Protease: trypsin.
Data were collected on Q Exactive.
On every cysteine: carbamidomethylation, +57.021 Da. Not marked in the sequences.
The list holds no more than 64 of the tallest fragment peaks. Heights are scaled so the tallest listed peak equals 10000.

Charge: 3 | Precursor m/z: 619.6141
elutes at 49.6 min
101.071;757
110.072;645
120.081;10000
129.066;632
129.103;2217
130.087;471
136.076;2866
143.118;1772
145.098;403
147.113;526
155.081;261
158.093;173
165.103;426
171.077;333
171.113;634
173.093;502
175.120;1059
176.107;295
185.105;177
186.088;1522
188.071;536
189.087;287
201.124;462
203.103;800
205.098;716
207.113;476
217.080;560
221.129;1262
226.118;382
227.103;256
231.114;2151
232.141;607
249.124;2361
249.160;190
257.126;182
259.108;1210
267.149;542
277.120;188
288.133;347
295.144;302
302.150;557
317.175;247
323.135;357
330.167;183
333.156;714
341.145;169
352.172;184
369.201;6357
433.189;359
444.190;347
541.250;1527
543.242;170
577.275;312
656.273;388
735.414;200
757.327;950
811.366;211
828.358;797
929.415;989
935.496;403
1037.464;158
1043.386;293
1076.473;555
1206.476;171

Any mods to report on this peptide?
Yes, the peptide is modified: deamidation on N14.

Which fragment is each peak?
175.120 is y1 +R; 232.141 is y2 +G; 369.201 is y3 +H; 185.105 is y3++; 541.250 is y5 +GN[Deamidated]; 656.273 is y6 +D; 757.327 is y7 +T; 828.358 is y8 +A; 929.415 is y9 +T; 1076.473 is y10 +F; 277.120 is b2 +EF; 158.093 is y1-NH3; 352.172 is y3-NH3; 259.108 is b2-H2O; 444.190 is b4-H2O; 249.124 is a2; 145.098 is internal-AT-CO; 155.081 is internal-AT-H2O; 173.093 is internal-AT; 186.088 is internal-GQ; 205.098 is internal-FG; 257.126 is internal-GQA; 267.149 is internal-FF-CO; 295.144 is internal-FF; 333.156 is internal-FGQ; 101.071 is Imm-Q; 110.072 is Imm-H; 120.081 is Imm-F

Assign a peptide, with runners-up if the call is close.
  EFGQATFFTATDGN[Deamidated]HGR: 0.98

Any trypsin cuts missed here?
No.

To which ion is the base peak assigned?
The peak at m/z 120.081 is assigned to Imm-F, which represents the immonium ion of phenylalanine.

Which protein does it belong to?
Diaminopropionate ammonia-lyase (HMPREF9195_01607, A0AA87TG86, Treponema medium), residues 111 to 127.

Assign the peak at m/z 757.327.
The identity of the m/z 757.327 peak is y7: the last 7 residues (TDGNHGR), charge 1+.